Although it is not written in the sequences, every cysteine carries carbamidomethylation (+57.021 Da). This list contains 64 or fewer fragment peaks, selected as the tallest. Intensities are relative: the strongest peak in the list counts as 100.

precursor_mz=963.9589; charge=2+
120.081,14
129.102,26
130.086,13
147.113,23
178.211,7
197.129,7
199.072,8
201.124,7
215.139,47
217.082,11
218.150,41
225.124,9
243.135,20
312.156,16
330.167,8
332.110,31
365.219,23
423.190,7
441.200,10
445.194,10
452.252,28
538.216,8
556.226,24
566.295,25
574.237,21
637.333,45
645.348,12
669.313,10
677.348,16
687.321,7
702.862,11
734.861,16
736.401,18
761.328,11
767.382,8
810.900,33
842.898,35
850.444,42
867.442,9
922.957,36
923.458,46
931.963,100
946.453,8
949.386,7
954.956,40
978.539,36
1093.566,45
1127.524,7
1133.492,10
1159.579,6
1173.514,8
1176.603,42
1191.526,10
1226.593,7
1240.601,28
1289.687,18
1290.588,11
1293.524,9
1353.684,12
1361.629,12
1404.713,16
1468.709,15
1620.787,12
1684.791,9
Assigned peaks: 931.96: precursor-64^2+, 215.14: a2, 1093.57: y10, 637.33: y6, 1176.60: y11-64, 850.44: y8, 218.15: y2, 954.96: precursor-18^2+, 978.54: y9, 842.90: y15^2+, 810.90: y15-64^2+, 332.11: internal SED, 452.25: y4, 1240.60: y11, 129.10: y1-18, 566.30: y5, 556.23: b5-18, 365.22: y3, 147.11: y1, 574.24: b5, 243.14: b2, 736.40: y7, 1289.69: y12-64, 1404.71: y13-64, 677.35: y12^2+, 312.16: b3-18, 734.86: y13^2+, 1468.71: y13, 120.08: Imm-F, 130.09: y1-17, 1353.68: y12, 645.35: y12-64^2+, 1361.63: b12, 1620.79: y15-64, 217.08: internal SE, 1290.59: b11, 702.86: y13-64^2+, 441.20: b4-18, 445.19: internal LSED, 669.31: b6-18, 1191.53: b10, 225.12: b2-18, 1684.79: y15, 199.07: internal SE-18, 1173.51: b10-18, 330.17: b3, 1127.52: b10-64, 949.39: b8, 1226.59: b11-64, 687.32: b6, 201.12: y2-17
First choice: ELSEDLM[Oxidation]DKNVANSFAK
How sure: 99%
Molecular formula: C81H131N21O31S | Precursor mass error: -0.4 ppm | Share of listed intensity explained: 86% | Observed mass: 1925.903 Da

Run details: In terms of species, the sample is from Borreliella burgdorferi. Experimental condition: run type: fraction series; strain: B31-5A4; extract: total proteome, high pH reversed-phase fractionation; fraction: fraction 13.